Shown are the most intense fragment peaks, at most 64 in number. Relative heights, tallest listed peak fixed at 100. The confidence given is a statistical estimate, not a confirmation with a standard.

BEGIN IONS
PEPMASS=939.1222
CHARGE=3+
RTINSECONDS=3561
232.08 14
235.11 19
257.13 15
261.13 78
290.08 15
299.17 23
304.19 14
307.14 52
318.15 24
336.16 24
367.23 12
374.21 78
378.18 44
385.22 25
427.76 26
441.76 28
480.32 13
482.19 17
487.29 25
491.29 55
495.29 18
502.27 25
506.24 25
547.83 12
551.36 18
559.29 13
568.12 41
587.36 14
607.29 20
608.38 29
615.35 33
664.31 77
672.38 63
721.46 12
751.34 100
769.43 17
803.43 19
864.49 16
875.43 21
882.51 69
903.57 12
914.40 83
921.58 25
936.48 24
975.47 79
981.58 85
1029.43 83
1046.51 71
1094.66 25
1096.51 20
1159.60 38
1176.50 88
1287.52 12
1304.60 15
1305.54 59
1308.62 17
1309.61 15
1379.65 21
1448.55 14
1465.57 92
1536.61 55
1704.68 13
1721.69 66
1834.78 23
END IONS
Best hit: IM(+15.99)ILGAGPIVIGQAC(+57.02)EFDYSGTQAC(+57.02)K
P(correct): 99%
Precursor mass error: +2.0 ppm | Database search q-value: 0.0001 | Organism: Synechocystis sp.
Peaks accounted for: int AC(+57.02) 232.08, int GQA 257.13, b2 261.13, int C(+57.02)E 290.08, int IGQ 299.17, y2 307.14, int GPIV 367.23, b3 374.21, y3 378.18, b5-CH4SO 480.32, b4 487.29, y4 506.24, b6-CH4SO 551.36, a6 587.36, y5 607.29, b7-CH4SO 608.38, b6 615.35, y6 664.31, b7 672.38, y7 751.34, b8 769.43, b9-H2O 864.49, b9 882.51, y8 914.40, b10 981.58, y9 1029.43, b11 1094.66, y10 1176.50, y11-H2O 1287.52, y11 1305.54, y12-NH3 1448.55, y12 1465.57, y13 1536.61, y15-NH3 1704.68, y15 1721.69, y16 1834.78

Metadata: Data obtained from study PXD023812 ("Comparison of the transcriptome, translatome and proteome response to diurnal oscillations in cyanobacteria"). Material from Synechocystis sp. PCC 6803 substr. GT-I was analysed. Sample conditions: strain: PCC 6803 substrain GT-I; material: cells; medium: BG-11; setting: turbidostat photobioreactor, artificial day-night light regime, 7% CO2. Peptides were produced with trypsin as the protease. MS instrument: Q Exactive HF | fragmentation: HCD.